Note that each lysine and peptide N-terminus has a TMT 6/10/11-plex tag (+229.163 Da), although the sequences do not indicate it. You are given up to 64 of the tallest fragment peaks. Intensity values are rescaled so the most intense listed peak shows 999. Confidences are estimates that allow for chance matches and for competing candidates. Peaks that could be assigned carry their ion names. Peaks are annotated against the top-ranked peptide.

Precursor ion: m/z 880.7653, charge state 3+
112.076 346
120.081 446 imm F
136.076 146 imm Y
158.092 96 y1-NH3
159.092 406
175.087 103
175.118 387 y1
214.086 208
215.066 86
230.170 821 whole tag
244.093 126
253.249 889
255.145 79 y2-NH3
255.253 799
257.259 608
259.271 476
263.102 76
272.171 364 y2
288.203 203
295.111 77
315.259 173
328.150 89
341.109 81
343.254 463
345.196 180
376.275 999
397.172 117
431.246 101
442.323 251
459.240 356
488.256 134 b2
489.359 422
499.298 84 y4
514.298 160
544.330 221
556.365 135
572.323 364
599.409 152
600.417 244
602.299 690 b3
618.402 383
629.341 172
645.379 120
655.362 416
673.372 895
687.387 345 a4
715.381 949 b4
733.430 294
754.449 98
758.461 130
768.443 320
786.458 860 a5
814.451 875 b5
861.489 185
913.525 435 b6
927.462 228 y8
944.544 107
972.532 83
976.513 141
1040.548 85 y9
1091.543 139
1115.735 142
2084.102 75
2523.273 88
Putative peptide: EENIVVFM[+15.9949]YDDIANNELNPR, secure, 99%
PTMs: oxidation on M8; Chemical formula: C112[13C]4H179N28[15N]O39S; Precursor mass error: +0.0 ppm; Share of listed intensity explained: 36%; Bond coverage: 10 of 19; Organism: Pisum sativum; Residues whose order the peaks leave open: E1-E2, F7-D11, A13-E16, L17-N18

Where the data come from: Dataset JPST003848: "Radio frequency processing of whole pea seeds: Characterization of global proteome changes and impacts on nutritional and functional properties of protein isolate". The origin of the sample is Lathyrus oleraceus subsp. oleraceus. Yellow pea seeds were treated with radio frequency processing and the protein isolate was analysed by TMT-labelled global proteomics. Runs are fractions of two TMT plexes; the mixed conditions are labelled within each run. Cleavage enzyme: trypsin. What were the spectra measured on? Q Exactive.